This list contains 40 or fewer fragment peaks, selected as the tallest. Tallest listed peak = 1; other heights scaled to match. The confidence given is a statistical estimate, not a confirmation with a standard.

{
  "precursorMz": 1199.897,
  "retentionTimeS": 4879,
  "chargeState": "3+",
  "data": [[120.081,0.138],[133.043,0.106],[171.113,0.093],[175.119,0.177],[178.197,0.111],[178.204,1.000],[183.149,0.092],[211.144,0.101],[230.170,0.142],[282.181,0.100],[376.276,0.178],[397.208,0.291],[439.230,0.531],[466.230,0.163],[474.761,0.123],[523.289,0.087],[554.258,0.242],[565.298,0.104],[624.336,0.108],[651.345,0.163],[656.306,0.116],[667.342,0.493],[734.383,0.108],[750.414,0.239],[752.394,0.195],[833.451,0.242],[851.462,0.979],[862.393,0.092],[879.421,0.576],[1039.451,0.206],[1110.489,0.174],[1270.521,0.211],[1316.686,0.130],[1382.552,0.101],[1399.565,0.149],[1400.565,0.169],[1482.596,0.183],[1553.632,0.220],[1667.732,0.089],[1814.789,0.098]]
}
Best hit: TPPLGSAQVPLADC[Carbamidomethyl]VLTFLAM[Oxidation]EC[Carbamidomethyl]AC[Carbamidomethyl]PDIDTYR (90%)
Chemical formula: C155H245N39O51S4; Calculated monoisotopic mass: 3596.6659 Da; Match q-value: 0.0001; Protein: Indolethylamine N-methyltransferase (Inmt, P40936); Protein positions: 147-178; Taxon: Mus musculus
Explained peaks:
ion	m/z
y1	175.119
y3	439.230
y4	554.258
y5	667.342
y7	879.421
y8	1039.451
y9	1110.489
y10	1270.521
y11	1399.565
b7	624.336
b8	752.394
b9	851.462
y7-NH3	862.393
y12-CH4SO	1482.596
y13-CH4SO	1553.632
b8-H2O	734.383
b9-H2O	833.451
a2	171.113
int(PL-CO)	183.149
int(PL)	211.144
int(PLA)	282.181
int(PLAD)	397.208
int(PPLGSA)	523.289
int(PLADC[Carbamidomethyl]V)	656.306
F immonium	120.081
C(cam) immonium	133.043
y11 M+1	1400.565

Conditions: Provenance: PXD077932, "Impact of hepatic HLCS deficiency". organism=Mus musculus. Conditions of this sample: run type: fraction series; material: liver; genotype: Hlcs floxed; time: 24 h fasted; tmt mix: eGFP-injected control and iCre-injected Hlcs liver knockout; fraction: 5. The protease here was trypsin. The spectra come from Orbitrap Fusion Lumos, and fragmentation was by HCD.